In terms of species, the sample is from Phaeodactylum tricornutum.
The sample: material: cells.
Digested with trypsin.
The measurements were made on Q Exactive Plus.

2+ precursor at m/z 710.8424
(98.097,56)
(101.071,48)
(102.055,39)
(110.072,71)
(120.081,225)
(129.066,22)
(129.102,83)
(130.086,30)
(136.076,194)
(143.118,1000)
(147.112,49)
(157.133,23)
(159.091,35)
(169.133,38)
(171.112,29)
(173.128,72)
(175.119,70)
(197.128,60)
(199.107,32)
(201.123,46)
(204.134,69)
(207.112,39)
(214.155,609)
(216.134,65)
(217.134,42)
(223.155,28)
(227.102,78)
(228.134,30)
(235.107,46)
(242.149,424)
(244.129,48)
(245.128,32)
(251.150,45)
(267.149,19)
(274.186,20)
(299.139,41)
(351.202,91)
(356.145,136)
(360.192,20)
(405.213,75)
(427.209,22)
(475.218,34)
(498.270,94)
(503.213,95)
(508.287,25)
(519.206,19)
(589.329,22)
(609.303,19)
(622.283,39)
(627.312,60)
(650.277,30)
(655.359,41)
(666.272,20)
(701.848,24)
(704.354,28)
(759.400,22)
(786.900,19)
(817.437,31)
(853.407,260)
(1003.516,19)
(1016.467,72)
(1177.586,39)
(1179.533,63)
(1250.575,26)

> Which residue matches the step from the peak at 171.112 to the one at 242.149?
Measured gap 71.037 versus residue mass 71.037: a match to alanine (A).

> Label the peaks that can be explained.
102.055 imm. E, 120.081 imm. F, 129.102 y1-H2O, 130.086 y1-NH3, 136.076 imm. Y, 143.118 a1, 147.112 y1, 171.112 b1, 199.107 int. PE-CO, 204.134 y2, 207.112 int. AY-CO, 214.155 a2, 227.102 int. PE, 235.107 int. AY, 242.149 b2, 351.202 y3, 356.145 int. PEE, 405.213 b3, 427.209 y7++, 498.270 y4, 503.213 int. PEEF, 519.206 int. YPEE, 609.303 y5-H2O, 627.312 y5, 650.277 int. PEEFF, 853.407 y7, 1016.467 y8, 1179.533 y9, 1250.575 y10

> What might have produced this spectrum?
#1 [+57.0215]-LAYYPEEFFGK - 0.85
#2 anything else - 0.15

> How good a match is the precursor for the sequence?
The computed m/z is 710.8428; the error is therefore -0.6 ppm.

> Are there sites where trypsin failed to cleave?
No missed cleavages.